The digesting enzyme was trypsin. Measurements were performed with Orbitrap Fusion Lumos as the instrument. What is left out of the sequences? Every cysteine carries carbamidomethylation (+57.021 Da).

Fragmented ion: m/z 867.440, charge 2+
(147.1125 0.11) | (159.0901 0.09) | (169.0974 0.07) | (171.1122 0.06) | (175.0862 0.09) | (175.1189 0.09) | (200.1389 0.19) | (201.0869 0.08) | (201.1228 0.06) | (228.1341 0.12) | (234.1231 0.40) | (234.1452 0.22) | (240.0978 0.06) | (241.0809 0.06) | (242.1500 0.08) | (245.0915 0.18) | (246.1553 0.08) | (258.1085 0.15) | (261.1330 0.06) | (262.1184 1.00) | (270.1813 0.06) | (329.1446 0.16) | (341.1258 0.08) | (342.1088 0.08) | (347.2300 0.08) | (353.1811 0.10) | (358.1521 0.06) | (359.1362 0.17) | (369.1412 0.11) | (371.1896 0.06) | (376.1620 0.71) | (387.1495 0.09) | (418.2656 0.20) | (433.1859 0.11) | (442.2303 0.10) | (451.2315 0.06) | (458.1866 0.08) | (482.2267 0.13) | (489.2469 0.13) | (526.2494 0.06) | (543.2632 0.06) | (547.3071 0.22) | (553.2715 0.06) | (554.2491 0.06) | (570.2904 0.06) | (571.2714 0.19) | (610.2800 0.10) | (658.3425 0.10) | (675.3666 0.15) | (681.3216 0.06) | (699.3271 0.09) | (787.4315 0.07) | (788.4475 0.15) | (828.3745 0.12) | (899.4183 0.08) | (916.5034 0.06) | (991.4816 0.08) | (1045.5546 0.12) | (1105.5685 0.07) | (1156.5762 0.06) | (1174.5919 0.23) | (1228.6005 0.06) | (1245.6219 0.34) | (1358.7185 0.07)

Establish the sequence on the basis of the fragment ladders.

With m/z 867.440 and charge 2+, the precursor has a neutral mass of 1732.865 Da.

y ladder as read from the C-terminus, with water plus a proton (19.018) as the base:
y1 147.1125: +128.0947 = K
y2 234.1452: +87.0327 = S
y3 347.2300: +113.0848 = L/I
y4 418.2656: +71.0356 = A
y5 547.3071: +129.0415 = E
y6 675.3666: +128.0595 = Q
y7 788.4475: +113.0809 = L/I
y8 916.5034: +128.0559 = Q
y9 1045.5546: +129.0512 = E
y10 1174.5919: +129.0373 = E
y11 1245.6219: +71.0300 = A
y12 1358.7185: +113.0966 = L/I
From the end of the y ladder to the whole peptide (MH+): 375.15 = a gap, not read here

The b series is read from the N-terminus and starts from a proton (1.007):
b2 262.1184: +261.1111 = perhaps F + N (order unknown)
b3 376.1620: +114.0436 = N
b4 489.2469: +113.0849 = L/I

From these steps alone: [261.1111 Da]NLAEEQLQEALSK. Leu and Ile weigh the same, so both are written L.

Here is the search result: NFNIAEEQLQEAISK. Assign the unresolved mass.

261.1111 Da is NF, whose residues add up to 261.111.
Total: 1732.863 Da calculated, 1732.865 Da from the precursor.

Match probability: 0.99
Matched peaks: {"147.1125": "y1", "200.1389": "int(NI-CO)", "201.0869": "int(AE)", "201.1228": "int(IS)", "228.1341": "int(NI)", "234.1231": "a2", "234.1452": "y2", "240.0978": "int(EQ-H2O)", "242.1500": "int(QL)", "245.0915": "b2-NH3", "258.1085": "int(EQ)", "262.1184": "b2", "329.1446": "int(QEA)", "347.2300": "y3", "353.1811": "int(EQL-H2O)", "358.1521": "b3-H2O", "359.1362": "b3-NH3", "369.1412": "int(EEQ-H2O)", "371.1896": "int(EQL)", "376.1620": "b3", "387.1495": "int(EEQ)", "418.2656": "y4", "442.2303": "int(LQEA)", "458.1866": "int(AEEQ)", "489.2469": "b4", "543.2632": "b5-NH3", "547.3071": "y5", "658.3425": "y6-NH3", "675.3666": "y6", "788.4475": "y7", "916.5034": "y8", "1045.5546": "y9", "1156.5762": "y10-H2O", "1174.5919": "y10", "1228.6005": "y11-NH3", "1245.6219": "y11", "1358.7185": "y12"}